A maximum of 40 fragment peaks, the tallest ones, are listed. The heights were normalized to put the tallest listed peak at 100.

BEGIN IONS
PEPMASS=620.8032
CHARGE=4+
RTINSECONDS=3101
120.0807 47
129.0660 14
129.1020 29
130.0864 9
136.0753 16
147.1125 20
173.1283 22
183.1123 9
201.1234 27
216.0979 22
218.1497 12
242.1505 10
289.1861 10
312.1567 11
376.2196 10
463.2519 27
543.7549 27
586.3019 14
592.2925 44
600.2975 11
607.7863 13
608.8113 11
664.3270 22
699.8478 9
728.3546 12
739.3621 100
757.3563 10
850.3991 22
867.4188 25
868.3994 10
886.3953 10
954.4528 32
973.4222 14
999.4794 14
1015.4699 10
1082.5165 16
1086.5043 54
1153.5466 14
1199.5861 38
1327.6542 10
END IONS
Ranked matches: {"LSELDDRADALQAGASQFESSAAK": "very high"}
Mods: none | Chemical formula: C103H166N30O41 | Calculated mass: 2479.1827 Da | Share of listed intensity explained: 87% | Cleavages seen: 16 of 23 | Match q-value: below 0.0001 | Observed mass: 2479.184 Da
Fragment assignments: immonium F 120.0807, internal AG 129.0660, y1-H2O 129.1020, y1-NH3 130.0864, y1 147.1125, a2 173.1283, b2-H2O 183.1123, b2 201.1234, internal SQ 216.0979, y2 218.1497, internal LQ 242.1505, y3 289.1861, b3-H2O 312.1567, y4 376.2196, y5 463.2519, b10++ 543.7549, y6 592.2925, b11++ 600.2975, b12++ 664.3270, b13++ 699.8478, b14++ 728.3546, y7 739.3621, y8-NH3 850.3991, y8 867.4188, y9 954.4528, b9 1015.4699, y11 1082.5165, b10 1086.5043, y12 1153.5466, b11 1199.5861, b12 1327.6542

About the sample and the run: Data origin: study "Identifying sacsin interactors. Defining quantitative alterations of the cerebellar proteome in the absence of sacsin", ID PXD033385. Organisms in this study: Homo sapiens and Mus musculus. Sample conditions: strain: C57BL/6; material: cerebellum; genotype: Sacs knockout; extract: whole tissue lysate (8 M urea); method: Orbitrap Exploris 480. Enzymatic digestion was performed using trypsin. Tandem mass spectra were obtained by HCD.